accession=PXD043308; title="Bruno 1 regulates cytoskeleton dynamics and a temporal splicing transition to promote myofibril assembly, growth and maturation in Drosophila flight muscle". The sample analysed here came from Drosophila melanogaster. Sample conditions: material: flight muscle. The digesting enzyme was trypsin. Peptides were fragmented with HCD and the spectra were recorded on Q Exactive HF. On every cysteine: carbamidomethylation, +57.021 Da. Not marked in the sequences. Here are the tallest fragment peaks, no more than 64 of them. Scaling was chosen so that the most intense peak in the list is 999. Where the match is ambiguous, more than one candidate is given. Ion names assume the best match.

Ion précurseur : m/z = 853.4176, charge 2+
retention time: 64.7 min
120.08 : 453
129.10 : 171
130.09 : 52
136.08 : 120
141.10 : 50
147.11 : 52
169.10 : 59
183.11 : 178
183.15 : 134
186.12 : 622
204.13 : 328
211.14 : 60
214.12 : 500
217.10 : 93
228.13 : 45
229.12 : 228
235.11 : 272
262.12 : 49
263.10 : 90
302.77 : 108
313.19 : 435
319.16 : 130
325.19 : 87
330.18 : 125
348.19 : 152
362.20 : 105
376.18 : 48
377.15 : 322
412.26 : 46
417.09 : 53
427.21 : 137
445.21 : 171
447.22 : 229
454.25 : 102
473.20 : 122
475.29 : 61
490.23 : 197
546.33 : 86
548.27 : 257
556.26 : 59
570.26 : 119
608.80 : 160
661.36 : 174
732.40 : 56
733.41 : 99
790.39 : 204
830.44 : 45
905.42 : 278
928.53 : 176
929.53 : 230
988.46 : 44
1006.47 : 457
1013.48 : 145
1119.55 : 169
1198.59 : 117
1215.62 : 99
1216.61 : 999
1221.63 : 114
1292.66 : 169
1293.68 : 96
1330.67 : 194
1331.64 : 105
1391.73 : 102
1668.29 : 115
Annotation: y1 +K 147.11 | y2 +G 204.13 | y3 +D 319.16 | y5 +GA 447.22 | y6 +T 548.27 | y7 +L 661.36 | y8 +E 790.39 | y9 +D 905.42 | y10 +T 1006.47 | y11 +L 1119.55 | y12 +P 1216.61 | y12(2+) 608.80 | y13 +N 1330.67 | b2 +LD 229.12 | b3 +F 376.18 | b4 +N 490.23 | y1-18 129.10 | y1-17 130.09 | y2-18 186.12 | y10-18 988.46 | y12-18 1198.59 | b4-17 473.20 | b5-17 570.26 | a3 348.19 | int. PL-28 183.15 | int. PL 211.14 | int. DF-28 235.11 | int. FN 262.12 | int. DF 263.10 | int. NPL 325.19 | int. DFN 377.15 | int. PLTDE 556.26 | immonium F 120.08
Rank 1: LDFNPLTDELTGADGK, confident, 99%
Chemical formula: C74H116N18O28
Calculated monoisotopic mass: 1704.8206 Da
Share of listed intensity explained: 64%
Protein: Aconitate hydratase, mitochondrial (mAcon1, Q9VIE8)
Residues: 513-528
Measured neutral mass: 1704.821 Da
Residues whose order the peaks leave open: L1-D2, G12-A13